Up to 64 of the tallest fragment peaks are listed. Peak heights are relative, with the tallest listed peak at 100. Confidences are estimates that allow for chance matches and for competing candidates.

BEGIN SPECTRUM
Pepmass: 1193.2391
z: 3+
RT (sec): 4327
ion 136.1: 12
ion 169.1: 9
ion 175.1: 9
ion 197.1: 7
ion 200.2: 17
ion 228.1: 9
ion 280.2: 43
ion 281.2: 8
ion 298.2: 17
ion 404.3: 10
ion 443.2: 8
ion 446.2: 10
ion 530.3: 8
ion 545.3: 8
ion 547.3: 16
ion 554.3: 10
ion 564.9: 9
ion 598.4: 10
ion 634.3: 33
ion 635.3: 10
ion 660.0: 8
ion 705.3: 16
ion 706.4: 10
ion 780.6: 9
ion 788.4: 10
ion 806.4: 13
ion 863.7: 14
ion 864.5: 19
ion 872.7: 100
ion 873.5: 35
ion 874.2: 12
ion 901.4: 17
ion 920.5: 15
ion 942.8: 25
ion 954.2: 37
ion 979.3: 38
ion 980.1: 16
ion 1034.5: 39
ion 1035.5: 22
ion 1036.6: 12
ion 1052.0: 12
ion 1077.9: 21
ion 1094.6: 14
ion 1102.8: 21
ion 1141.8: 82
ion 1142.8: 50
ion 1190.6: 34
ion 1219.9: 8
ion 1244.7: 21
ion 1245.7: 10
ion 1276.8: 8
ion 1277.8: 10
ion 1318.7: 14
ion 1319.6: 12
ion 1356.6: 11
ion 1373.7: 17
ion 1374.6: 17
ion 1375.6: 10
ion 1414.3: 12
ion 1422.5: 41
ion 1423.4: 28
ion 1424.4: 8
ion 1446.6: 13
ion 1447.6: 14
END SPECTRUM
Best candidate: NIPGFNNSGNISSAPVTYPSIGAQGVNNTASGNNSR as its M+1 isotope
Estimated confidence: 80%
Other possibilities: n/a
Peak assignments:
| m/z | ion |
|---|---|
| 175.1 | y1 |
| 547.3 | y5 |
| 634.3 | y6 |
| 705.3 | y7 |
| 806.4 | y8 |
| 920.5 | y9 |
| 1034.5 | y10 |
| 1190.6 | y12 |
| 1318.7 | y13 |
| 660.0 | y13(2+) |
| 1446.6 | y15 |
| 780.6 | y16(2+) |
| 872.7 | y18(2+) |
| 954.2 | y19(2+) |
| 1102.8 | y22(2+) |
| 228.1 | b2 |
| 901.4 | b9 |
| 1373.7 | b14 |
| 1094.6 | b22(2+) |
| 530.3 | y5-NH3 |
| 788.4 | y8-H2O |
| 1356.6 | b14-NH3 |
| 200.2 | a2 |
| 136.1 | immonium Y |
| 635.3 | y6+i |
| 1035.5 | y10+i |
| 1319.6 | y13+i |
| 1374.6 | b14+i |
| 1447.6 | y15+i |

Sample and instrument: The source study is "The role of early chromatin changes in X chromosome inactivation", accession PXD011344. Sample source (organism): Mus musculus. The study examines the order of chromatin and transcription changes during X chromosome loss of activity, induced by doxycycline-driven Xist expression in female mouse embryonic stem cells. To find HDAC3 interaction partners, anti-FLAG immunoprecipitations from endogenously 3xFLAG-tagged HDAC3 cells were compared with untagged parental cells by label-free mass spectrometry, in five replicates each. Conditions of this sample: strain: TX1072 female embryonic stem cell line or derived clone; material: embryonic stem cell nuclear extract; extract: anti-FLAG immunoprecipitation, on-bead digest. The digesting enzyme was trypsin. Instrument = Orbitrap Fusion; fragmentation = HCD. MS2 resolution: low (0.5 m/z tolerance).